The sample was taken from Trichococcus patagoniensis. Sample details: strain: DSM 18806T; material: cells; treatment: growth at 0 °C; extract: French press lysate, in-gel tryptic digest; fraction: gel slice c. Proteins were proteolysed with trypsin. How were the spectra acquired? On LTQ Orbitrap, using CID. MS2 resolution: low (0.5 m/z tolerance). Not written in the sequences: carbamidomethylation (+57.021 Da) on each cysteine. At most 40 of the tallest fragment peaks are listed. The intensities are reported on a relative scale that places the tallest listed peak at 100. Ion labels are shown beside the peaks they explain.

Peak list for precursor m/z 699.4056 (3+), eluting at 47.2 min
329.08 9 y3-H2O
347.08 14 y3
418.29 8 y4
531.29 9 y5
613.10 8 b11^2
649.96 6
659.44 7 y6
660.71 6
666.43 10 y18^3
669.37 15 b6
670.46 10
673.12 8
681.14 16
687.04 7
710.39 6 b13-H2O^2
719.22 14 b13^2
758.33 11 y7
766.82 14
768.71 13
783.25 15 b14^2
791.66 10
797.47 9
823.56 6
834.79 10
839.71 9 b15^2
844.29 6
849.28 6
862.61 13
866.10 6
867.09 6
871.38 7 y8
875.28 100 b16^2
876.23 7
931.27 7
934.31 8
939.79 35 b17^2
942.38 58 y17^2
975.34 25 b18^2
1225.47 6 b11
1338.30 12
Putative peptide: VITINKAQLDELVQLAEAK, almost certain, 99%
Elemental formula: C93H162N24O30
Mass error: +2.9 ppm
Bond coverage: 11 of 18
Protein: Putative dehydrogenase (C8U37_12010, A0A2T5ID73)
Protein positions: 95-113
Species: Trichococcus patagoniensis
Measured neutral mass: 2095.195 Da
Order taken from the database: T3-K6, A7-E11